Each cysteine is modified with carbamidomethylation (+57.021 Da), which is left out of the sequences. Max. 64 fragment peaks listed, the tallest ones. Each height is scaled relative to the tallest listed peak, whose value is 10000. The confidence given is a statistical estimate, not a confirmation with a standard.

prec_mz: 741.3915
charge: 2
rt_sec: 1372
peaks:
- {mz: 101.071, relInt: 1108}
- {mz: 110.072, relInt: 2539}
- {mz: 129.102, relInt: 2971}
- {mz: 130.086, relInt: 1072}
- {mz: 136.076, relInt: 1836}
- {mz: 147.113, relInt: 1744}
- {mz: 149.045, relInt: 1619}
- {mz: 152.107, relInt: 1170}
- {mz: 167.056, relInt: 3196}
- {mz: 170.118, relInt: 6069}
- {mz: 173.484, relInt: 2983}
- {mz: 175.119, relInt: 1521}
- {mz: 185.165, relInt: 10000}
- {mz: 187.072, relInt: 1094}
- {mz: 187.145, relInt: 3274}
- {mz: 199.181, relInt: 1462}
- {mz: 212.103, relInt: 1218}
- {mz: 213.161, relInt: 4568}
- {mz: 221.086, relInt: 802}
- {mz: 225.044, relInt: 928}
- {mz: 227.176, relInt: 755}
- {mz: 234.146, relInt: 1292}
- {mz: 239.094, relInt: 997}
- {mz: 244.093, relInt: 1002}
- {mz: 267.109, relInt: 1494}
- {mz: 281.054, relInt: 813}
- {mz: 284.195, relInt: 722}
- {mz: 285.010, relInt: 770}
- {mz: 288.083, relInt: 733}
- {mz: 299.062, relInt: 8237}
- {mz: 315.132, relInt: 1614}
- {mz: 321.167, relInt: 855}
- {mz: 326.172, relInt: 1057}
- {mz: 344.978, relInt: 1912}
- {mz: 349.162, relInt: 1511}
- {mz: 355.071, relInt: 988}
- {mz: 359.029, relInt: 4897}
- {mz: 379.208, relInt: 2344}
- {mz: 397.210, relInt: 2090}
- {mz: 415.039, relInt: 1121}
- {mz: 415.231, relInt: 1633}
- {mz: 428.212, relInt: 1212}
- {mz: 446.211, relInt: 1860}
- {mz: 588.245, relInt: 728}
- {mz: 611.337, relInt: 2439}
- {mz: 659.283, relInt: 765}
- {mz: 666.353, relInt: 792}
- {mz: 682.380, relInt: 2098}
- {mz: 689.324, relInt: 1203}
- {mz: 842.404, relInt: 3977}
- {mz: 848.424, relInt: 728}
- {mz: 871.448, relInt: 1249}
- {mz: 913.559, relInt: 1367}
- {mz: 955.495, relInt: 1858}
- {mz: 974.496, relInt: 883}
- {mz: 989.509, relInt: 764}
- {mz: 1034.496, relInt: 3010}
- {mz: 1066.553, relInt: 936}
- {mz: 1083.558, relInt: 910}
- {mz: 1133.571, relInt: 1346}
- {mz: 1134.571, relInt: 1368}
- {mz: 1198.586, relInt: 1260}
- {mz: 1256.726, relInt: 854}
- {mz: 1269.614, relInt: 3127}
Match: IVADQLCAK(+86.04)YSK
Probability correct: 0.90
Other possibilities: -
Molecular formula: C65H108N16O21S
Calculated mass: 1480.7596 Da
Mass error: +6.0 ppm
Bonds covered: 10 of 11
From protein: IST1 homolog (Ist1, Q9CX00)
Residues: 119-130
Species: Mus musculus
Explained peaks:
185.17 → a2+
213.16 → b2+
842.40 → y6+
1269.61 → y10+
129.10 → y1-H2O+
611.34 → y4+
682.38 → y5+
397.21 → y3+
446.21 → internal CAK(+86.04)
955.50 → y7+
136.08 → imm(Y)
147.11 → y1+
315.13 → internal ADQ
234.15 → y2+
1198.59 → y9+
871.45 → b8+
428.21 → internal ADQL
101.07 → imm(Q)
130.09 → y1-NH3+
1083.56 → y8+
284.20 → b3+

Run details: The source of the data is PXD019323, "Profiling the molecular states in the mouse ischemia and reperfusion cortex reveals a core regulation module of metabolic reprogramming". Species: Mus musculus. Brain tissue lysed in 8 M urea, reduced, alkylated, trypsin digested; lactylpeptides enriched with pan anti-lactyllysine antibody beads; nanoLC (EASY-nLC 1000, 15 cm C18) on Q Exactive Plus, DDA top 12. Digested with trypsin. Measured on Q Exactive Plus (HCD).